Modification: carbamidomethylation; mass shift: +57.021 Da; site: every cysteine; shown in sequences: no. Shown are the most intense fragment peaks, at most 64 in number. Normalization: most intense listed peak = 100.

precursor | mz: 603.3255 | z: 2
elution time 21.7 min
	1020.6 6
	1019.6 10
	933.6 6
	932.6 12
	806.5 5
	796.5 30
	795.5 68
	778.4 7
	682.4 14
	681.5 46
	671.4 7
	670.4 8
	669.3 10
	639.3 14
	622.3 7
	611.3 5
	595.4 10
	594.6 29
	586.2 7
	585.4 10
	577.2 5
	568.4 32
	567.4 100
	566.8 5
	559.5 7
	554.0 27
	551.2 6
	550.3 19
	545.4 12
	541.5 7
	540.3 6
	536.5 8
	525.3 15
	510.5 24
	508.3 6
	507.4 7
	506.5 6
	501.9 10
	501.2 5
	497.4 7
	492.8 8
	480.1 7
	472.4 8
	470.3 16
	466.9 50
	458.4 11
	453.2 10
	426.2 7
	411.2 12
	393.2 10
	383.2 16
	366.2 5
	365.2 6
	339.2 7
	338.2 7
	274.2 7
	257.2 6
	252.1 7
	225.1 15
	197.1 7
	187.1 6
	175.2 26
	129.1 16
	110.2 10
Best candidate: VSSHNNPPVVR
Estimated probability: 99%
Elemental formula: C51H84N18O16
Precursor mass error: +4.3 ppm
Share of listed intensity explained: 69%
Bonds covered: 8 of 10
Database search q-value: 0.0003
Taxon: Trypanosoma brucei
Measured neutral mass: 1204.636 Da
Order not shown by the fragments: P8-V10
Fragment annotation: 110.2 = imm H | 175.2 = y1 | 187.1 = b2 | 383.2 = a4 | 393.2 = b4-H2O | 411.2 = b4 | 466.9 = y8^2 or b9^2 | 470.3 = y4 | 497.4 = a5 | 510.5 = y9^2 | 525.3 = b5 | 550.3 = y5-NH3 | 551.2 = y5-NH3 isotope | 554.0 = y10^2 | 567.4 = y5 | 568.4 = y5 isotope | 594.6 = prec-H2O^2 | 622.3 = b6-NH3 | 639.3 = b6 | 681.5 = y6 | 682.4 = y6 isotope | 778.4 = y7-NH3 | 795.5 = y7 | 796.5 = y7 isotope | 932.6 = y8 | 933.6 = y8 isotope | 1019.6 = y9 | 1020.6 = y9 isotope

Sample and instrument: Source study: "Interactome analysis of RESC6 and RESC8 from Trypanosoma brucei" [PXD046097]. The biological source of the sample is Trypanosoma brucei. Experimental condition: strain: procyclic form 29-13; material: mitochondrial extract; extract: streptavidin pulldown of biotinylated proteins; genotype: RESC8-TurboID, RESC14 RNAi. The sample was digested using trypsin. Instrument: Orbitrap Fusion Lumos, HCD. The fragment scans are low resolution (about ±0.5 m/z).